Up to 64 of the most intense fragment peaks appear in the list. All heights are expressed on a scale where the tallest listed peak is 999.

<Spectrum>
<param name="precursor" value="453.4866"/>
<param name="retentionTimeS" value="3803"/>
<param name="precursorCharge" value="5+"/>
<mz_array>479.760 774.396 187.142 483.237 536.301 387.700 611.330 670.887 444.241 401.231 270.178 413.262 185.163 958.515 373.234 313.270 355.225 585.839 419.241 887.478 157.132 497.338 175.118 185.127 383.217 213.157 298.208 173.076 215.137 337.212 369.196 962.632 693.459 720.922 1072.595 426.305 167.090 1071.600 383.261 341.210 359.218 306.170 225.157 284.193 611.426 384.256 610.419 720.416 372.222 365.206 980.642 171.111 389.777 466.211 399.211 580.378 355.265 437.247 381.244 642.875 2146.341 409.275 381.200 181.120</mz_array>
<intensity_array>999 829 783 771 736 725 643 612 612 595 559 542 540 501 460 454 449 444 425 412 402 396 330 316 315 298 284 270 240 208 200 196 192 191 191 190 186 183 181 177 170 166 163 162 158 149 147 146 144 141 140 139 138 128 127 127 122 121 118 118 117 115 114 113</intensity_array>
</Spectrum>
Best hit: AKLLALTLVGLVLALYKNH(+57.02)R
Confidence: 90%
Monoisotopic mass: 2262.3940 Da
Share of listed intensity explained: 70%
Backbone bonds with an ion: 15 of 19
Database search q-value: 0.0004
Measured neutral mass: 2262.397 Da
Residues whose order the peaks leave open: A1-L4, T7-L8
Peak identities: 157.132 -> int(LA-CO) | 171.111 -> int(GL) | 175.118 -> y1 | 185.127 -> int(LA) | 185.163 -> int(LV-CO) | 187.142 -> int(LT-CO) | 213.157 -> int(LV) | 215.137 -> int(LT) | 270.178 -> int(LVG) | 284.193 -> int(VLA) | 298.208 -> int(LLA) | 306.170 -> y4^2 | 355.265 -> int(KLL) | 369.196 -> y2 | 383.261 -> int(LVGL) | 387.700 -> y5^2 | 409.275 -> b4-NH3 | 426.305 -> b4 | 444.241 -> y6^2 | 466.211 -> y3-NH3 | 479.760 -> y7^2 | 483.237 -> y3 | 497.338 -> b5 | 536.301 -> y8^2 | 585.839 -> y9^2 | 610.419 -> b6 | 611.330 -> y4 | 670.887 -> y11^2 | 693.459 -> b7-H2O | 720.416 -> y12^2 | 720.922 -> y12^2 M+1 | 774.396 -> y5 | 887.478 -> y6 | 958.515 -> y7 | 962.632 -> b10-H2O | 980.642 -> b10 | 1071.600 -> y8 | 1072.595 -> y8 M+1

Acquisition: Sample conditions: genotype: wild type. Proteins were subjected to digestion with trypsin. The peptide ions were fragmented by HCD.